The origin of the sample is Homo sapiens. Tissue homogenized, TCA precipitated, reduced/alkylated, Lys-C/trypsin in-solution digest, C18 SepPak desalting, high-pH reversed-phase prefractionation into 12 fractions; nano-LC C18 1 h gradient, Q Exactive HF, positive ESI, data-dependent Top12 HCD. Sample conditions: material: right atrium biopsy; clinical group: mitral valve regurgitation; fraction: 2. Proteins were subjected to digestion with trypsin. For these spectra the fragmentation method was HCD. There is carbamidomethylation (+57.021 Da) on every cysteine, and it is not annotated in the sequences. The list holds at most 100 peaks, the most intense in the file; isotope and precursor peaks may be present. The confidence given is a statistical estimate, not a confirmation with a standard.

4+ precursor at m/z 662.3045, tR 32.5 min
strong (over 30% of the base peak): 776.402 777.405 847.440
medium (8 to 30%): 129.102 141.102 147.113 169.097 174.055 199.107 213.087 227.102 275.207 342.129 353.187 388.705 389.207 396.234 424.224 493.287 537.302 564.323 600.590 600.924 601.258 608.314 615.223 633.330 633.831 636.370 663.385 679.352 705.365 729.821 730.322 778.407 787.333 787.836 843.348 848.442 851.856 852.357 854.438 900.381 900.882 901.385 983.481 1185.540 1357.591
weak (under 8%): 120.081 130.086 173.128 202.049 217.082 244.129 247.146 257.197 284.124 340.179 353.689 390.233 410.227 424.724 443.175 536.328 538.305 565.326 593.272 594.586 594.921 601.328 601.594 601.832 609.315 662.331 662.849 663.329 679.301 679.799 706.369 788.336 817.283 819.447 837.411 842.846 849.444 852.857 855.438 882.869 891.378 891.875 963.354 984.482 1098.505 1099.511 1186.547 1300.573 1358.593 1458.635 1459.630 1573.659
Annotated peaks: 120.081 -> immonium F, 129.102 -> y1-H2O, 130.086 -> y1-NH3, 141.102 -> a2, 147.113 -> y1, 169.097 -> b2, 199.107 -> internal PE-CO, 213.087 -> internal PD, 217.082 -> internal DT, 227.102 -> internal PE, 244.129 -> internal DK, 247.146 -> b5²⁺, 257.197 -> y2-H2O, 275.207 -> y2, 284.124 -> internal APD, 342.129 -> internal PED, 388.705 -> b8²⁺, 389.207 -> b8²⁺ 13C, 390.233 -> y3, 396.234 -> b4, 424.224 -> b9²⁺, 424.724 -> b9²⁺ 13C, 443.175 -> internal PEDT, 493.287 -> b5, 536.328 -> a6, 537.302 -> y4, 538.305 -> y4 13C, 564.323 -> b6, 565.326 -> b6 13C, 593.272 -> y9²⁺, 600.590 -> y15³⁺, 600.924 -> y15³⁺ 13C, 601.258 -> y15³⁺ 13C2, 601.594 -> y15³⁺ 13C3, 615.223 -> internal PEDTGD, 636.370 -> y5, 679.301 -> y11²⁺, 679.799 -> y11²⁺ 13C, 729.821 -> y12²⁺, 730.322 -> y12²⁺ 13C, 776.402 -> b8, 777.405 -> b8 13C, 778.407 -> b8 13C2, 787.333 -> y13²⁺, 787.836 -> y13²⁺ 13C, 788.336 -> y13²⁺ 13C2, 819.447 -> a9, 837.411 -> y6-NH3, 842.846 -> y14-H2O²⁺, 843.348 -> y14-NH3²⁺, 847.440 -> b9, 848.442 -> b9 13C, 849.444 -> b9 13C2, 851.856 -> y14²⁺, 852.357 -> y14²⁺ 13C, 852.857 -> y14²⁺ 13C2, 854.438 -> y6, 855.438 -> y6 13C, 891.378 -> y15-H2O²⁺, 891.875 -> y15-H2O²⁺ 13C, 900.381 -> y15²⁺, 900.882 -> y15²⁺ 13C, 901.385 -> y15²⁺ 13C2, 983.481 -> y7, 984.482 -> y7 13C, 1098.505 -> y8, 1099.511 -> y8 13C, 1185.540 -> y9, 1186.547 -> y9 13C, 1300.573 -> y10, 1357.591 -> y11, 1358.593 -> y11 13C, 1458.635 -> y12, 1459.630 -> y12 13C, 1573.659 -> y13
Sequence: APARPAPDAPEDTGDSDEW[+31.9898]VFDKK
Assignment confidence: good, 90%
Elemental formula: C114H168N30O43 | Precursor error: +0.3 ppm | Share of listed intensity explained: 83% | Bond coverage: 20 of 23 | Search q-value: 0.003 | Source protein: Myosin-binding protein C, cardiac-type (MYBPC3, Q14896) | Residues: 693-716 | Species: Homo sapiens | Precursor neutral mass: 2645.189 Da | Order not shown by the fragments: A1-P2, A3-R4, P7-D8